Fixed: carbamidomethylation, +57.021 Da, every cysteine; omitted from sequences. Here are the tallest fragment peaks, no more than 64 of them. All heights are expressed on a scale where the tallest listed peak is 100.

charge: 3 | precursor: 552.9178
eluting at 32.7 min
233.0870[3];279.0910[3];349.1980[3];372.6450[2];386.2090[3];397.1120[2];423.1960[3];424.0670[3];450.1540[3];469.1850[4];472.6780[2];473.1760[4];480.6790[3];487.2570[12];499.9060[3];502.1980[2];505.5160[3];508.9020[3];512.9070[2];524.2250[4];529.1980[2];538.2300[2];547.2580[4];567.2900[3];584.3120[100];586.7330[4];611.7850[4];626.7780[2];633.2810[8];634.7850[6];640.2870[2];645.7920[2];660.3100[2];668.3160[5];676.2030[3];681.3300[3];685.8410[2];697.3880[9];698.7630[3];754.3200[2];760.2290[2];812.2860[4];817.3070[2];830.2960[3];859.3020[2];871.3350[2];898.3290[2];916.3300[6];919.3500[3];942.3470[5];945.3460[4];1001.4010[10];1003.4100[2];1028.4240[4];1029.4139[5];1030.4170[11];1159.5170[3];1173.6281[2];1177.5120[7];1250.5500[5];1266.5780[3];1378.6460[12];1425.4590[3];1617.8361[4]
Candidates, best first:
1. DYLVESVTIPTNPR with an iron(III) ion in place of three protons (+52.911 Da) (unlocalised)	highly likely, 90%
Observed mass: 1655.732 Da
Fragment assignments:
386.2090	y3
487.2570	y4
584.3120	y5
697.3880	y6
349.1980	y6²⁺
633.2810	y11²⁺
1378.6460	y12
279.0910	b2
760.2290	b6
859.3020	b7
567.2900	y5-NH3
942.3470	b8-H2O

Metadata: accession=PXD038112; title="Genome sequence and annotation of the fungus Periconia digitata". Biological source: Periconia digitata. Enzyme used for proteolysis: trypsin. The mass spectrometer was timsTOF Pro.